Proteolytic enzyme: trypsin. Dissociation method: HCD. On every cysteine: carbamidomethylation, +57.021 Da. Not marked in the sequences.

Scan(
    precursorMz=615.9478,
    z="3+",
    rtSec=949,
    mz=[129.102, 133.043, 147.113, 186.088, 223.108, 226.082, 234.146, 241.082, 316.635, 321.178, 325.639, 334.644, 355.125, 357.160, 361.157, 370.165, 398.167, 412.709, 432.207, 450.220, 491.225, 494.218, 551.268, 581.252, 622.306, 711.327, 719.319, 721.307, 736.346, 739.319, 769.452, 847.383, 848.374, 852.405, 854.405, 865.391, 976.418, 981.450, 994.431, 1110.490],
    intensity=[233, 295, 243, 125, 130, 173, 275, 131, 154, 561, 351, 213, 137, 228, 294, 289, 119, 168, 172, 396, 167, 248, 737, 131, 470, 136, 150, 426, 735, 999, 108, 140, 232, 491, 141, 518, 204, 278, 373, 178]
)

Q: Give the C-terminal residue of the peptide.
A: Lysine, K.

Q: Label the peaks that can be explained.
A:
147.113  y1 +K
234.146  y2 +S
321.178  y3 +S
450.220  y4 +E
551.268  y5 +T
622.306  y6 +A
736.346  y7 +N
865.391  y8 +E
994.431  y9 +E
357.160  b3 +CPV
494.218  b4 +H
581.252  b5 +S
334.644  b6++ +S
739.319  b7 +A
370.165  b7++
852.405  b8 +L
981.450  b9 +E
491.225  b9++
1110.490  b10 +E
129.102  y1-H2O
432.207  y4-H2O
719.319  y7-NH3
847.383  y8-H2O
848.374  y8-NH3
976.418  y9-H2O
325.639  b6-H2O++
721.307  b7-H2O
361.157  b7-H2O++
133.043  a1
711.327  a7
186.088  NA internal

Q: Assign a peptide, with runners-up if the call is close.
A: CPVHSSALEENATESSK (0.99)